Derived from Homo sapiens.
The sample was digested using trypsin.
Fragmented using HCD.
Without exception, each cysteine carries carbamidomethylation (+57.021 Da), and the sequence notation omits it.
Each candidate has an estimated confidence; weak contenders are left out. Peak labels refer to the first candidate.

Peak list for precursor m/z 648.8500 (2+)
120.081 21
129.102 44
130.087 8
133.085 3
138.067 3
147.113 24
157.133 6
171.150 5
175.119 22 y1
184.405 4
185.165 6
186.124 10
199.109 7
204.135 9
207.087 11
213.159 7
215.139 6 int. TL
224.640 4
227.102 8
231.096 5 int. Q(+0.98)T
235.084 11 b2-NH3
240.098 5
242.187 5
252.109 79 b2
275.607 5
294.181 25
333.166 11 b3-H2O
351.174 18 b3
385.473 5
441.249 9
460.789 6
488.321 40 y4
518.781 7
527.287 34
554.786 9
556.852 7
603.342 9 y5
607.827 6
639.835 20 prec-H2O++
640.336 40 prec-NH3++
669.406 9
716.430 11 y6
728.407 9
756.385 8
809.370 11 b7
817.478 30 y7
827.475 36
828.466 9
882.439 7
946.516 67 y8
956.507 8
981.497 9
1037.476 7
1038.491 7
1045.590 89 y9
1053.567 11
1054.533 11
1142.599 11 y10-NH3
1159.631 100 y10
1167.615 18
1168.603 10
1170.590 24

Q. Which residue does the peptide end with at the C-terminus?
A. R = arginine.

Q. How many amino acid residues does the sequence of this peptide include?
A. 11 amino acid residues.

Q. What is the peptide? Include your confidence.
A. HNVQ(+0.98)TLDIISR (almost certain, 99%)

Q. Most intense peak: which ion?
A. The identity of the m/z 1159.631 peak is y10: the last 10 residues (NVQTLDIISR), charge 1+.

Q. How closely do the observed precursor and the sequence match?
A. Since the calculated m/z is 648.8490, the error works out to +1.6 ppm.

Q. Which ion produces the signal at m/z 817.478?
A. At m/z 817.478: y7, corresponding to the last 7 residues (TLDIISR), charge 1+.